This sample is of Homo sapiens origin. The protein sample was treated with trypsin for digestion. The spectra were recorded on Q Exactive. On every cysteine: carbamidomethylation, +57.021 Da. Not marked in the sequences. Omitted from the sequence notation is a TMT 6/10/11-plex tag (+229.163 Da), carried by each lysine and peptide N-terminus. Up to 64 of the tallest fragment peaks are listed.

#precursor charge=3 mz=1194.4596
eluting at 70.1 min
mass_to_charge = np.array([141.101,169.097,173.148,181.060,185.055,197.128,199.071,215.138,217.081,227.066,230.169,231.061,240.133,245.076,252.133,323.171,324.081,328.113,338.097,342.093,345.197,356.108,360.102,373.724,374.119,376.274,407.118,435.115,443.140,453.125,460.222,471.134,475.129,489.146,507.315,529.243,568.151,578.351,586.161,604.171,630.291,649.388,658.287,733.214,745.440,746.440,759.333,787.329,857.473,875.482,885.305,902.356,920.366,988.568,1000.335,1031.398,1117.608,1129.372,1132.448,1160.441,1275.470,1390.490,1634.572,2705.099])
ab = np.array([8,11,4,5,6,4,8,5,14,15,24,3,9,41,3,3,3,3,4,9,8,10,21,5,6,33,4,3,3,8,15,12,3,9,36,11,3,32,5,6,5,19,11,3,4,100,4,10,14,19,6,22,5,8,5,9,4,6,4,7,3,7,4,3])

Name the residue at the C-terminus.
It is lysine (K).

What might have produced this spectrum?
DDS[+79.9663]EEDEEDDEDEDEDEDEIEPAAMK
Assignment confidence: 99%

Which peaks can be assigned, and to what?
376.274 = y1; 507.315 = y2; 578.351 = y3; 649.388 = y4; 746.440 = y5; 373.724 = y5^2+; 875.482 = y6; 988.568 = y7; 1117.608 = y8; 345.197 = b1; 460.222 = b2; 885.305 = b5; 1000.335 = b6; 1129.372 = b7; 857.473 = y6-H2O; 529.243 = b3-H3PO4; 658.287 = b4-H3PO4; 787.329 = b5-H3PO4; 902.356 = b6-H3PO4; 1031.398 = b7-H3PO4; 1160.441 = b8-H3PO4; 1275.470 = b9-H3PO4; 1390.490 = b10-H3PO4; 1634.572 = b12-H3PO4; 141.101 = internal PA-CO; 169.097 = internal PA; 217.081 = internal ED-CO; 227.066 = internal ED-H2O; 231.061 = internal DD; 240.133 = internal PAA; 245.076 = internal ED; 342.093 = internal EDD-H2O; 356.108 = internal EED-H2O; 360.102 = internal EDD; 374.119 = internal EED; 475.129 = internal DDED; 489.146 = internal DEED; 230.169 = cleaved tag

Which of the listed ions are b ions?
b1, b2, b5, b6 and b7.

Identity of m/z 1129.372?
m/z 1129.372: b7, the first 7 residues (DDSEEDE), charge 1+.